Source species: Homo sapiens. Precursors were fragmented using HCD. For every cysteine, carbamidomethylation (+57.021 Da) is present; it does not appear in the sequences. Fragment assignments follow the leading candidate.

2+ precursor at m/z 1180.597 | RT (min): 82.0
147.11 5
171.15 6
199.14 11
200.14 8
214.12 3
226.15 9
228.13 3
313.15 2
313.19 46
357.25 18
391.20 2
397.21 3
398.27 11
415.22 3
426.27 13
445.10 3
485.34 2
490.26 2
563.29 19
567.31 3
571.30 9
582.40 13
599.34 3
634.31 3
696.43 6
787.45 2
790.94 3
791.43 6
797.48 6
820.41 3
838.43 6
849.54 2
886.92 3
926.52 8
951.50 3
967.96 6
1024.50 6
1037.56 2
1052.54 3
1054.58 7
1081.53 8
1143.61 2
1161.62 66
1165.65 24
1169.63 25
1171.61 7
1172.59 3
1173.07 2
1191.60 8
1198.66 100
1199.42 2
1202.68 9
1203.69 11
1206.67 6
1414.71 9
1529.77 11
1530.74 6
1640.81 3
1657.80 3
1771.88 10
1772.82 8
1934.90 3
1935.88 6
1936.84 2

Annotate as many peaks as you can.
147.11 is y1 +K; 357.25 is y3 +PI; 485.34 is y4 +K; 582.40 is y5 +P; 696.43 is y6 +N; 797.48 is y7 +T; 926.52 is y8 +E; 1054.58 is y9 +Q; 1414.71 is y12 +SCL; 1529.77 is y13 +D; 1657.80 is y14 +Q; 1771.88 is y15 +N; 1934.90 is y16 +Y; 967.96 is y16 2+; 1024.50 is y17 2+ +I; 1081.53 is y18 2+ +N; 199.14 is b2 +VV; 313.19 is b3 +N; 426.27 is b4 +I; 1037.56 is y9-NH3; 1640.81 is y14-NH3; 820.41 is y14-H2O 2+; 171.15 is a2; 398.27 is a4; 1171.61 is precursor-H2O 2+; 391.20 is int NIY; 490.26 is int VNIY

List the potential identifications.
VVNIYNQDSCLQETNPKPIK (99%)

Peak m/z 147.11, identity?
That peak, m/z 147.11, is y1: the last residue (K), charge 1+.